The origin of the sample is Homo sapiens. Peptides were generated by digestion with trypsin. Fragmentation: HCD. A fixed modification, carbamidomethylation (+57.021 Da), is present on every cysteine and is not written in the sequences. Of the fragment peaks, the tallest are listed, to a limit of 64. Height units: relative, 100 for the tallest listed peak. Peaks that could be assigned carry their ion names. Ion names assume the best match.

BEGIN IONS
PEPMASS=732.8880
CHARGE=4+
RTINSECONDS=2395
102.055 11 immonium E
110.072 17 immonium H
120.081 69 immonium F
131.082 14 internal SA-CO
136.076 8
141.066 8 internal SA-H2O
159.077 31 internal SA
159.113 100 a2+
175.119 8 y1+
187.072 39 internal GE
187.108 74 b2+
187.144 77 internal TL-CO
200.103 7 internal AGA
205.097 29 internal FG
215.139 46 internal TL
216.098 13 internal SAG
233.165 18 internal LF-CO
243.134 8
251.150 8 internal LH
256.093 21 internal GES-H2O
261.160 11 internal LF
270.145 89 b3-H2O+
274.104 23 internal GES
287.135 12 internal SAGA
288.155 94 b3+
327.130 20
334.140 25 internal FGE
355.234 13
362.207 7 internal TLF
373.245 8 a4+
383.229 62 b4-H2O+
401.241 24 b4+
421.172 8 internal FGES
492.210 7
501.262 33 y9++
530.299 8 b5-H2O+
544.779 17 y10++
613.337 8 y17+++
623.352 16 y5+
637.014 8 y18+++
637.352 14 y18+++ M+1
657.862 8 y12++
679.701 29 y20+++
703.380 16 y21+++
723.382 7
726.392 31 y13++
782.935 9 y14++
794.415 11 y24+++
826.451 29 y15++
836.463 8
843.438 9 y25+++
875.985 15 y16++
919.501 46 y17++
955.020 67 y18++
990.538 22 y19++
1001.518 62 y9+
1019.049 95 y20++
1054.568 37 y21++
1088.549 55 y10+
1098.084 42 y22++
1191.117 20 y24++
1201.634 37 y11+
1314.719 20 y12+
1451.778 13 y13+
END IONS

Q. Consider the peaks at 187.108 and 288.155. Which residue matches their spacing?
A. Delta = 101.047; match: threonine (T) (residue mass 101.048).

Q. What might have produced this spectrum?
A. SVTLFGESAGAASVSLHLLSPGSHSLFTR
How sure: secure

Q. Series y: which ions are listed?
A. y1, y5, y9, y10, y11, y12, y13, y14, y15, y16, y17, y18, y19, y20, y21, y22, y24 and y25.

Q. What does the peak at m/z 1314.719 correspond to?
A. That's y12+ at m/z 1314.719, in other words the last 12 residues (LLSPGSHSLFTR), charge 1+.

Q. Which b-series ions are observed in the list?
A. b2, b3 and b4.

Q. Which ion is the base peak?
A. m/z 159.113 is identified as a2+, representing the first 2 residues (SV), charge 1+, minus CO.